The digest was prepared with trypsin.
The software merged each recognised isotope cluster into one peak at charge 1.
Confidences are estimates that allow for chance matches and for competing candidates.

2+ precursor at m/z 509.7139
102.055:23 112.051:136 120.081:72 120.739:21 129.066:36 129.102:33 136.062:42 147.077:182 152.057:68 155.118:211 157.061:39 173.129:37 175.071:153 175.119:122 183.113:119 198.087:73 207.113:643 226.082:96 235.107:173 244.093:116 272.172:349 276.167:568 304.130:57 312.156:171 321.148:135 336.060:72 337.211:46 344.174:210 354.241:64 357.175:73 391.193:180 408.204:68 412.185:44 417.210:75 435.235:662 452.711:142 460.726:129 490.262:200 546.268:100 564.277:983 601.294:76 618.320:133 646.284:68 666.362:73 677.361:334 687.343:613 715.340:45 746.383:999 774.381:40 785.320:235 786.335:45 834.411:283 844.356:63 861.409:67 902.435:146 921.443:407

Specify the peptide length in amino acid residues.
8 residues in total.

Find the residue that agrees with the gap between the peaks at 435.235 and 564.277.
The gap comes to 129.042. The residue that fits is glutamate (E), residue mass 129.043.

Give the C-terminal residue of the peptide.
Arginine (R).

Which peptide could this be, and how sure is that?
1. SSS[+79.9663]LEYPR | secure

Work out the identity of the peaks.
102.055 imm E; 147.077 a2; 157.061 b2-H2O; 175.071 b2; 175.119 y1; 244.093 b3-H3PO4; 272.172 y2; 357.175 b4-H3PO4; 417.210 y7-H3PO4^2; 435.235 y3; 460.726 prec-H3PO4^2; 546.268 y4-H2O; 564.277 y4; 677.361 y5; 746.383 y6-H3PO4; 844.356 y6

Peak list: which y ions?
y1, y2, y3, y4, y5 and y6.